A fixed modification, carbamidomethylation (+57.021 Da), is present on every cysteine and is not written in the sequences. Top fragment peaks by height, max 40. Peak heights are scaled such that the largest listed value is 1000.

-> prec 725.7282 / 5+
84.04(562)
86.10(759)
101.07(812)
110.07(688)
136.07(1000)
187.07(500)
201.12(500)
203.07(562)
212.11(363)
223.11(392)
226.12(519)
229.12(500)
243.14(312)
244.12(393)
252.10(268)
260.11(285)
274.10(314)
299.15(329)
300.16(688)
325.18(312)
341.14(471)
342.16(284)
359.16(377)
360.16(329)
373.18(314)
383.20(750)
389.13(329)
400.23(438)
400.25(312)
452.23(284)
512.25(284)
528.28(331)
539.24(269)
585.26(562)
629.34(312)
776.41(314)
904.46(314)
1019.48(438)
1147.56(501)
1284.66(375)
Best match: LDAATMQQPVSDADIQSYYDQHQDQFTQPQR 0.45 / LDAATMQQPVSDADLQSYYDQHQDQFTQPQR 0.45
Mass alone cannot separate the I and L versions.
Annotated peaks (first sequence):
400.23  y3+ +PQR
528.28  y4+ +Q
629.34  y5+ +T
776.41  y6+ +F
904.46  y7+ +Q
1019.48  y8+ +D
1147.56  y9+ +Q
229.12  b2+ +LD
300.16  b3+ +A
383.20  y3-NH3+
201.12  a2+
274.10  internal-SDA
389.13  internal-SDAD
84.04  Q-NH3 immonium
86.10  L/I immonium
110.07  H immonium

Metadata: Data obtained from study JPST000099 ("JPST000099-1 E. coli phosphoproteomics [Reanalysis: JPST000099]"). The biological material was derived from Escherichia coli. Proteins were cut into peptides with trypsin. Spectra were acquired on TripleTOF 5600.